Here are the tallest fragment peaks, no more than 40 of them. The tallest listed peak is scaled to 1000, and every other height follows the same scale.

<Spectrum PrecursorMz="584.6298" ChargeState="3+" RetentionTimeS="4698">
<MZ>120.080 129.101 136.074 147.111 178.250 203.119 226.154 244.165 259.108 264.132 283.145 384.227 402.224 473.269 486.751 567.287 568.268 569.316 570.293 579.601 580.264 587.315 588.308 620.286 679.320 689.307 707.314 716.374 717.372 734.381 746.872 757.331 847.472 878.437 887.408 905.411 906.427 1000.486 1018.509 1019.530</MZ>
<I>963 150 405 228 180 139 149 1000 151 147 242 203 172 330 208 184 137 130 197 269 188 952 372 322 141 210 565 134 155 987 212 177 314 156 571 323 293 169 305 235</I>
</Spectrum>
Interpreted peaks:
  147.111 y1 +K
  244.165 y2 +P
  473.269 y5 +AGT
  587.315 y6 +N
  734.381 y7 +F
  847.472 y8 +L
  620.286 b5
  707.314 b6 +S
  905.411 b8 +PT
  1018.509 b9 +L
  129.101 y1-H2O
  226.154 y2-H2O
  384.227 y4-H2O
  570.293 y6-NH3
  716.374 y7-H2O
  689.307 b6-H2O
  887.408 b8-H2O
  1000.486 b9-H2O
  283.145 a2
  679.320 a6
  120.080 immonium F
  136.074 immonium Y
Possible identities:
#1 YFTHASPTLFNAGTPK: very high
Theoretical neutral mass: 1750.8679 Da
Share of listed intensity explained: 72%
Cleavages seen: 8 of 15
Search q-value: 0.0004
Measured neutral mass: 1750.868 Da
Residues the ladder does not order: Y1-A5, P7-T8, A12-T14

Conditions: Sample conditions: organism: Saccharomyces cerevisiae. Enzyme: trypsin. Fragmentation = HCD.